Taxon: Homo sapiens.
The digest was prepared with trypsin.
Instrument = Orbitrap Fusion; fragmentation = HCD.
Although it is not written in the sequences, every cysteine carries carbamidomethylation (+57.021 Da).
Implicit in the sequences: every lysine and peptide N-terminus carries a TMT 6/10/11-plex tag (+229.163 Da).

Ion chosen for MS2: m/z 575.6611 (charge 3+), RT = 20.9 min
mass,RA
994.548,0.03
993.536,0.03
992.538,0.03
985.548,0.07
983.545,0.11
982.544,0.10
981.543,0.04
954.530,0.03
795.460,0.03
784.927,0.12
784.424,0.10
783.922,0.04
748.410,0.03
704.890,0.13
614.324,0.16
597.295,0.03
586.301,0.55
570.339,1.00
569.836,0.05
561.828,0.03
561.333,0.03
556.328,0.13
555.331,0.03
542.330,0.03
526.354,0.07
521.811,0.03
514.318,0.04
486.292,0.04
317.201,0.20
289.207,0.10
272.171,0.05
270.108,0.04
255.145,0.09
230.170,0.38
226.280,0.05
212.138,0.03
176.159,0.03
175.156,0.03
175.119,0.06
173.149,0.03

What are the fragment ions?
175.119 -> y1, 272.171 -> y2, 614.324 -> y6, 486.292 -> y7^2, 521.811 -> y8^2, 570.339 -> y9^2, 704.890 -> y12^2, 317.201 -> b1, 586.301 -> b4, 556.328 -> b7^2, 255.145 -> y2-17, 597.295 -> y6-17, 561.333 -> y9-18^2, 561.828 -> y9-17^2, 289.207 -> a1, 270.108 -> int. PGD, 526.354 -> int. PAK, 230.170 -> cleaved tag

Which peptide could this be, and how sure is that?
SPGDPAKPASSPR, probability 0.99